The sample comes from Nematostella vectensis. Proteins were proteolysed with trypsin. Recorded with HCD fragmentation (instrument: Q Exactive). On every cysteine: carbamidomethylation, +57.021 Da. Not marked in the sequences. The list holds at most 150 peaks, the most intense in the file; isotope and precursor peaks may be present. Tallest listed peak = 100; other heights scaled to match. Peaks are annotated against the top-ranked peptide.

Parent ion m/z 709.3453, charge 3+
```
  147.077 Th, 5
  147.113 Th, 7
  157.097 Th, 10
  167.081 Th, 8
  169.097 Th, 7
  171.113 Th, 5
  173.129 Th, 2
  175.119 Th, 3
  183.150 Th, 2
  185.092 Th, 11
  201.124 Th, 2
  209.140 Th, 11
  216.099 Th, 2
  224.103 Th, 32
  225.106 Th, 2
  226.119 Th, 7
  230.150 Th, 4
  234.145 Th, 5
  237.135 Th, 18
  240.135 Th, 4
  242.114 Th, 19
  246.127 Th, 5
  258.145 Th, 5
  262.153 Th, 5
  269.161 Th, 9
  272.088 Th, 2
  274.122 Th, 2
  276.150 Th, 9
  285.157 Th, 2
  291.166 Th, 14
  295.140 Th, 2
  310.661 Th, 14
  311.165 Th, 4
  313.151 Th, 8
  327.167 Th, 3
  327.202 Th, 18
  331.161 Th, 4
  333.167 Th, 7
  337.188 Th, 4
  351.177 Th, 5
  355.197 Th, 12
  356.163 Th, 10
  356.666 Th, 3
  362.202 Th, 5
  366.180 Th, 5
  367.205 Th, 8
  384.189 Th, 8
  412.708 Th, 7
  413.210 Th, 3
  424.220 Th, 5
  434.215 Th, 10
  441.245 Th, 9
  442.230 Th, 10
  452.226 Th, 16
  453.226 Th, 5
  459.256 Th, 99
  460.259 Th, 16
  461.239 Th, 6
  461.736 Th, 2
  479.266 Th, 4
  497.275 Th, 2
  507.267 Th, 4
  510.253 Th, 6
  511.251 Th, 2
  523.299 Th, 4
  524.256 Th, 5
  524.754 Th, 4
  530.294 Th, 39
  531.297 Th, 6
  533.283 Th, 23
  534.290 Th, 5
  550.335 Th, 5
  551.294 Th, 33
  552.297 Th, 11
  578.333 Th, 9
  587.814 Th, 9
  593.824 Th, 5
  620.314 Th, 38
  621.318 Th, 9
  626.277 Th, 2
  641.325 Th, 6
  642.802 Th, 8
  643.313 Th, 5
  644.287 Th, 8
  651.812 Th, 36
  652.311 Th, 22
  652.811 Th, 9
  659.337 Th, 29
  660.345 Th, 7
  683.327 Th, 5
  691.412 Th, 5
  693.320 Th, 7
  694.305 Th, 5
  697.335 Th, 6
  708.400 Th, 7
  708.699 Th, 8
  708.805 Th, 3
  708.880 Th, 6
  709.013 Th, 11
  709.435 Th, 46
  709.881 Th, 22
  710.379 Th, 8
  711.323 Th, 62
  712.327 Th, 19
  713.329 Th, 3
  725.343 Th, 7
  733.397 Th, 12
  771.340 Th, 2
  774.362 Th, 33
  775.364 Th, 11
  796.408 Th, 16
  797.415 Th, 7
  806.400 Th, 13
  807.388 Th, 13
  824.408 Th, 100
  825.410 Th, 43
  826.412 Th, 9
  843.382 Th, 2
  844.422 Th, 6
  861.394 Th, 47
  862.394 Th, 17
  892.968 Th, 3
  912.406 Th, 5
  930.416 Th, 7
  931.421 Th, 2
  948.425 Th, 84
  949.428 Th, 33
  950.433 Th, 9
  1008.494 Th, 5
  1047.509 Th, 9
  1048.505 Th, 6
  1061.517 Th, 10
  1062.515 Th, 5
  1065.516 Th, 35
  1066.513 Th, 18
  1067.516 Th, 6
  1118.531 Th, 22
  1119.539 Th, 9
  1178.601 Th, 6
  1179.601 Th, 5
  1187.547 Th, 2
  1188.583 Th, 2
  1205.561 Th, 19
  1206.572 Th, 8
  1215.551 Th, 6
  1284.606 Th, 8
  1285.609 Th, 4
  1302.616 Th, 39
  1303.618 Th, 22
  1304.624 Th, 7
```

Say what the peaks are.
147.113,y1
234.145,y2
291.166,y3
362.202,y4
459.256,y5
530.294,y6
659.337,y7
774.362,y8
861.394,y9
948.425,y10
1061.517,y11
1118.531,y12
1205.561,y13
1302.616,y14
651.812,y14++
237.135,b2
351.177,b3
452.226,b4
551.294,b5
276.150,b5++
711.323,b6
356.163,b6++
824.408,b7
412.708,b7++
461.239,b8++
1008.494,b9
1065.516,b10
1178.601,b11
441.245,y5-H2O
442.230,y5-NH3
641.325,y7-H2O
843.382,y9-H2O
930.416,y10-H2O
1187.547,y13-H2O
1284.606,y14-H2O
642.802,y14-H2O++
333.167,b3-H2O
434.215,b4-H2O
533.283,b5-H2O
693.320,b6-H2O
806.400,b7-H2O
807.388,b7-NH3
1047.509,b10-H2O
524.256,b10-H2O++
725.343,b14-H2O++
209.140,a2
523.299,a5
683.327,a6
796.408,a7
157.097,int. PS-CO
167.081,int. PS-H2O
169.097,int. AP
171.113,int. GL
173.129,int. TV-CO
185.092,int. PS
201.124,int. TV
216.099,int. NT
224.103,int. PSG-H2O
226.119,int. PAG
240.135,int. APA
242.114,int. PSG
246.127,int. CL-CO
258.145,int. SGL
274.122,int. CL
313.151,int. PAGS
355.197,int. LPSG
225.106,int. PSG-H2O iso1
356.666,b6++ iso1
413.210,b7++ iso1
453.226,b4 iso1
460.259,y5 iso1
461.736,b8++ iso1
524.754,b10-H2O++ iso1
531.297,y6 iso1
534.290,b5-H2O iso1
552.297,b5 iso1
652.311,y14++ iso1
652.811,y14++ iso2
660.345,y7 iso1
712.327,b6 iso1
713.329,b6 iso2
775.364,y8 iso1
797.415,a7 iso1
825.410,b7 iso1
826.412,b7 iso2
862.394,y9 iso1
931.421,y10-H2O iso1
949.428,y10 iso1
950.433,y10 iso2
1048.505,b10-H2O iso1
1062.515,y11 iso1
1066.513,b10 iso1
1067.516,b10 iso2
1119.539,y12 iso1
1179.601,b11 iso1
1206.572,y13 iso1
1285.609,y14-H2O iso1
1303.618,y14 iso1
1304.624,y14 iso2

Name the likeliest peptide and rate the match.
HVNTVCLPSGLSSDEAPAGSK
Certainty: very strong, 99%

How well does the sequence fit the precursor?
We calculate m/z 709.3443, so the error is +1.5 ppm.

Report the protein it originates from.
Peptidase S1 domain-containing protein (NEMVEDRAFT_v1g129447, A7SS64), residues 112 to 132.